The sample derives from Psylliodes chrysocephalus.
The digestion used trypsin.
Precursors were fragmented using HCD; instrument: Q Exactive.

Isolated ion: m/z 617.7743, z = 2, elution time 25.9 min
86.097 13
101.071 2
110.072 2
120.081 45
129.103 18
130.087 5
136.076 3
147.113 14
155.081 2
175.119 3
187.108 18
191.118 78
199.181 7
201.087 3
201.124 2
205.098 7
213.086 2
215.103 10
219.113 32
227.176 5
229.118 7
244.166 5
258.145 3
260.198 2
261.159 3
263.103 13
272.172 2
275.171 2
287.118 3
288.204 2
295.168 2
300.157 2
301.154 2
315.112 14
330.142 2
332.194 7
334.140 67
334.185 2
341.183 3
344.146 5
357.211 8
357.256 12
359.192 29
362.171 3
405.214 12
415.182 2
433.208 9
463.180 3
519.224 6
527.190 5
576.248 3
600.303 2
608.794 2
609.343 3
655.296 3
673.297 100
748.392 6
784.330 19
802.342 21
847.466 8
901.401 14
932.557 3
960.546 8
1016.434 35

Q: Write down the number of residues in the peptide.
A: Number of residues: 11.

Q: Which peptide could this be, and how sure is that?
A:
#1 AFDVEPGC[+57.0215]PDK, 99%

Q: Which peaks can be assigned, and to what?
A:
120.081,imm(F)
129.103,y1-H2O
130.087,y1-NH3
147.113,y1
155.081,internal PG
187.108,internal DV-CO
191.118,a2
201.124,internal VE-CO
213.086,internal PD
215.103,internal DV
219.113,b2
229.118,internal VE
263.103,internal FD
315.112,internal PGC[+57.0215]
334.140,b3
341.183,y3-H2O
344.146,internal DVE
359.192,y3
362.171,internal FDV
405.214,a4
433.208,b4
519.224,y4
527.190,internal PGC[+57.0215]PD
576.248,y5
673.297,y6
784.330,y7-H2O
802.342,y7
901.401,y8
1016.434,y9

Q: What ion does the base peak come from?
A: The peak at m/z 673.297 is the ion y6, which here means the last 6 residues (PGCPDK), charge 1+.

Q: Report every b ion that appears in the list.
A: b2, b3 and b4.

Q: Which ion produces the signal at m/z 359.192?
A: m/z: 359.192 | Ion: y3 | Description: the last 3 residues (PDK), charge 1+

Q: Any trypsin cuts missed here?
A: No, none.